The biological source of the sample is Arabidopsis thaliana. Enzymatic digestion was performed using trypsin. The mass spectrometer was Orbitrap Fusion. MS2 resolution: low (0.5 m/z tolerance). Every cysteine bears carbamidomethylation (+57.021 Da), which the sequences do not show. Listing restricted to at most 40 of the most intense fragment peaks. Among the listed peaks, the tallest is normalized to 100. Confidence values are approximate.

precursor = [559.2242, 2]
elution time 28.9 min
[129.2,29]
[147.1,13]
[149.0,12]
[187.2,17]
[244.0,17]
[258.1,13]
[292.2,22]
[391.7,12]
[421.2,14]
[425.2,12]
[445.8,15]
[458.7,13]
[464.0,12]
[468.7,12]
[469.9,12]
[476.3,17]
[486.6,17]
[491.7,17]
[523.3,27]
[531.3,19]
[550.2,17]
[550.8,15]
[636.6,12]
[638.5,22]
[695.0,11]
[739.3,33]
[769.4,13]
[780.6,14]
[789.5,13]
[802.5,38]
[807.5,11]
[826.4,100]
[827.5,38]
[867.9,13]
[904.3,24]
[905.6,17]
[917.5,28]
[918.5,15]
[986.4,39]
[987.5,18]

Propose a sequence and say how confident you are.
MCSTDFNSR
Confidence: very high, 99%

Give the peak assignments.
523.3 (y4); 739.3 (y6); 826.4 (y7); 986.4 (y8); 292.2 (b2); 550.2 (parent-H2O^2); 827.5 (y7 isotope); 987.5 (y8 isotope)

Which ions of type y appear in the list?
y4, y6, y7 and y8.

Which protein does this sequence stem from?
Probable pre-mRNA-splicing factor ATP-dependent RNA helicase DEAH2 (At3g62310, Q9LZQ9), residues 602 to 610; number of other genes with the same peptide: 5.

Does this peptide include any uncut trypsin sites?
There are none.